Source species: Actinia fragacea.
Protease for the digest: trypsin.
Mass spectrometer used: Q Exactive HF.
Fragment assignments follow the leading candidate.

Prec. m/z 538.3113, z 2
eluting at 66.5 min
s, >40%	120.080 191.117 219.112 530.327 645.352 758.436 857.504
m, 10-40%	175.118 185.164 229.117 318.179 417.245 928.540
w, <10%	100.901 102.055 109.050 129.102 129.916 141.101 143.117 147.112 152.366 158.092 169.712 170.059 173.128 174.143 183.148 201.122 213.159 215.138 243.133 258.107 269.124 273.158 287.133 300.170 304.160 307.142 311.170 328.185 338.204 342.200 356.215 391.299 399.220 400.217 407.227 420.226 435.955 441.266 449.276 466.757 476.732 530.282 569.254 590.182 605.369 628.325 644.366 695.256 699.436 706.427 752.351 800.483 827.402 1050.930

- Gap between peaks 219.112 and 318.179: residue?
  A gap of 99.067 fits valine (V), residue mass 99.068.

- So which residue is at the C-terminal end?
  Arginine (R)

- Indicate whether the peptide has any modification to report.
  None.

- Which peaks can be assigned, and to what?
  175.118: y1 +R, 304.160: y2 +E, 417.245: y3 +L, 530.327: y4 +I, 645.352: y5 +D, 758.436: y6 +I, 857.504: y7 +V, 928.540: y8 +A, 219.112: b2 +FA, 318.179: b3 +V, 158.092: y1-NH3, 287.133: y2-NH3, 400.217: y3-NH3, 628.325: y5-NH3, 300.170: b3-H2O, 191.117: a2, 185.164: VI-CO internal, 201.122: ID-CO internal, 213.159: VI internal, 215.138: LE-CO internal, 229.117: ID internal, 243.133: LE internal, 328.185: VID internal, 338.204: ILE-H2O internal, 342.200: IDI internal, 356.215: ILE internal, 399.220: AVID internal, 441.266: VIDI internal, 102.055: imm(E), 120.080: imm(F)

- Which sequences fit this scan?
  FAVIDILER
Chance of being right: 99%

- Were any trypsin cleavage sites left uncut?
  Zero.